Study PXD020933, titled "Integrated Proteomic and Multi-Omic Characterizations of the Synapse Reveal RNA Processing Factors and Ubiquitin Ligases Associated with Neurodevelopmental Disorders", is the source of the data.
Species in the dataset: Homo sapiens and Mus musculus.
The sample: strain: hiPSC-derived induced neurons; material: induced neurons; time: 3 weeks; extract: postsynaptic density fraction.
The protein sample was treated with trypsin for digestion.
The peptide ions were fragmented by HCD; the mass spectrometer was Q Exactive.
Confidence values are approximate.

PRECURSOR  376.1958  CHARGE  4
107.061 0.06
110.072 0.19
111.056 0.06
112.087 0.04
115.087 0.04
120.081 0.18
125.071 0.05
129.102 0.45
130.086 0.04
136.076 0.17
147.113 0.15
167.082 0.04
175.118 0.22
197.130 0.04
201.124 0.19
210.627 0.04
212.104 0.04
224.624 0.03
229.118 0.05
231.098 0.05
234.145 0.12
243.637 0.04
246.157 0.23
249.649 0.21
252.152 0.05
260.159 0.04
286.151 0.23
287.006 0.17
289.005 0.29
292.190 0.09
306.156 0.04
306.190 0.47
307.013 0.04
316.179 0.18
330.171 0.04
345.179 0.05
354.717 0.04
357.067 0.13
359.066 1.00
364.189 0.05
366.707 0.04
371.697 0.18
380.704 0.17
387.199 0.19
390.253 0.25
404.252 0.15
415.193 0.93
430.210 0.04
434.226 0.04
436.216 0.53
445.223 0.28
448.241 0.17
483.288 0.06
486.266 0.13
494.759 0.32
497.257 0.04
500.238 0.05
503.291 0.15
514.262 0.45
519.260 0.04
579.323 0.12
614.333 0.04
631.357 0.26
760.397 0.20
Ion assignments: 415.193: b3+, 436.216: b7++, 514.262: b4+, 494.759: y9++, 445.223: y8++, 631.357: y6+, 246.157: y2+, 286.151: b2+, 175.118: y1+, 760.397: y7+, 387.199: a3+, 201.124: int. EV-CO, 316.179: y6++, 371.697: b6++, 380.704: y7++, 503.291: y4+, 486.266: y4-NH3+, 229.118: int. EV, 500.238: b9++, 252.152: y4++, 112.087: Imm-R-NH3, 243.637: y4-NH3++, 614.333: y6-NH3+, 330.171: y9+++
First choice: REEVVEEGAKEAR
Estimated probability: 99%
Modifications: none
Formula: C61H104N20O24
Calculated mass: 1500.7532 Da
Explained intensity: 49%
Backbone bonds with an ion: 9 of 12
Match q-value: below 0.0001
Protein's organism: Homo sapiens